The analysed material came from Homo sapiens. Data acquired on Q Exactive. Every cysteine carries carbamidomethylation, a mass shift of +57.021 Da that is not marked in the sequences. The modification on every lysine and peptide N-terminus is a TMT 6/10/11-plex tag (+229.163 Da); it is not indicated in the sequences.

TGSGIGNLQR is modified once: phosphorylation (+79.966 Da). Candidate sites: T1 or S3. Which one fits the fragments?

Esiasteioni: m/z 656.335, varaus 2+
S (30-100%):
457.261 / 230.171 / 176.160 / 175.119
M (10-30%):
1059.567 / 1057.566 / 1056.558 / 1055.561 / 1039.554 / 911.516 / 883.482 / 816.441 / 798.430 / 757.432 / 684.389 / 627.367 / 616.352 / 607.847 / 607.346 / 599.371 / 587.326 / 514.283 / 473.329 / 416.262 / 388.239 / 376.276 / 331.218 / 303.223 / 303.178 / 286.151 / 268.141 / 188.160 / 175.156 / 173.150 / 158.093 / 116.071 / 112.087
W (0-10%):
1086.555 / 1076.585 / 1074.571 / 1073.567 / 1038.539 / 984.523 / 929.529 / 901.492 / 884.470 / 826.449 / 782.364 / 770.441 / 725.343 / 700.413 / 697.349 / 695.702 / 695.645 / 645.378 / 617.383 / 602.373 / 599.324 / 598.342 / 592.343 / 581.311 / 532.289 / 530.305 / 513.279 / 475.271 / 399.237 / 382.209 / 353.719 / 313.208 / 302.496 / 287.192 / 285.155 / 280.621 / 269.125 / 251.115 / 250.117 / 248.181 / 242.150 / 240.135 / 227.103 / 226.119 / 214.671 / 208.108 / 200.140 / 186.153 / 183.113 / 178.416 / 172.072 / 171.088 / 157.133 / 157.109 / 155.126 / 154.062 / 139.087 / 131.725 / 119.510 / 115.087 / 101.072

S3, not T1, is consistent with b1 at 331.218 and b2 at 388.239. The modification is placed on S3, which gives TGS[+79.9663]GIGNLQR.

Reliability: 0.99
Ion assignments: 101.072 -> imm(Q), 112.087 -> imm(R-NH3), 157.109 -> y1-H2O, 158.093 -> y1-NH3, 172.072 -> int. GN, 175.119 -> y1, 230.171 -> cleaved tag, 242.150 -> int. LQ, 285.155 -> int. IGN, 286.151 -> y2-NH3, 303.178 -> y2, 303.223 -> a1, 331.218 -> b1, 388.239 -> b2, 399.237 -> y3-NH3, 416.262 -> y3, 457.261 -> b3-H3PO4, 513.279 -> y4-NH3, 514.283 -> b4-H3PO4, 530.305 -> y4, 587.326 -> y5, 607.346 -> parent-H3PO4²⁺, 607.847 -> parent-H3PO4²⁺+i, 627.367 -> b5-H3PO4, 684.389 -> b6-H3PO4, 697.349 -> a5, 700.413 -> y6, 725.343 -> b5, 757.432 -> y7, 782.364 -> b6, 798.430 -> b7-H3PO4, 826.449 -> y8-H3PO4, 883.482 -> y9-H3PO4, 911.516 -> b8-H3PO4